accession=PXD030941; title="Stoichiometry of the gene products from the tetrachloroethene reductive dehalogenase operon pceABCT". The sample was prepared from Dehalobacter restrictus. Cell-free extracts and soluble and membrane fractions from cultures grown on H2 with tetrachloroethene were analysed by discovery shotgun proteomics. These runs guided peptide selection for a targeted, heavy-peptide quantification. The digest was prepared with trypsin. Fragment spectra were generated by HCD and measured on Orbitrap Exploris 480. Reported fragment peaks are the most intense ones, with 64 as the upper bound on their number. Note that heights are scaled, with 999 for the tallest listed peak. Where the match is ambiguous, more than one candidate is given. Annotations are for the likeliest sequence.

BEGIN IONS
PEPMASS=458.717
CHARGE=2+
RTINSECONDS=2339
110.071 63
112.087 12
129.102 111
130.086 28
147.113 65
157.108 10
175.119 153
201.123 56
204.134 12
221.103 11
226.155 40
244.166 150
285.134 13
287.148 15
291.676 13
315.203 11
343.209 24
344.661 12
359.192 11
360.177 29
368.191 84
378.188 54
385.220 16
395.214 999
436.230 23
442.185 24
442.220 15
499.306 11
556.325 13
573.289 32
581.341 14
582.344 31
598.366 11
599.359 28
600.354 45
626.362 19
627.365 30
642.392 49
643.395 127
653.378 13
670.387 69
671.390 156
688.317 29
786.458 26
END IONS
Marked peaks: 110.07: imm. H | 112.09: imm. R-NH3 | 157.11: y1-H2O | 175.12: y1 | 201.12: a2 | 287.15: y4++ | 344.66: y5++ | 436.23: y3 | 573.29: y4 | 688.32: y5
Proposed peptides:
#1 DIDHFNR (probable, 90%)
PTMs: none | Theoretical neutral mass: 915.4199 Da | Explained intensity: 15% | Backbone bonds with an ion: 4 of 6 | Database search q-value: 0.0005 | Protein match: DNA translocase FtsK (GQ588_08510, A0A857DJK1) | Measured neutral mass: 915.419 Da | Residues the ladder does not order: D1-I2, F5-N6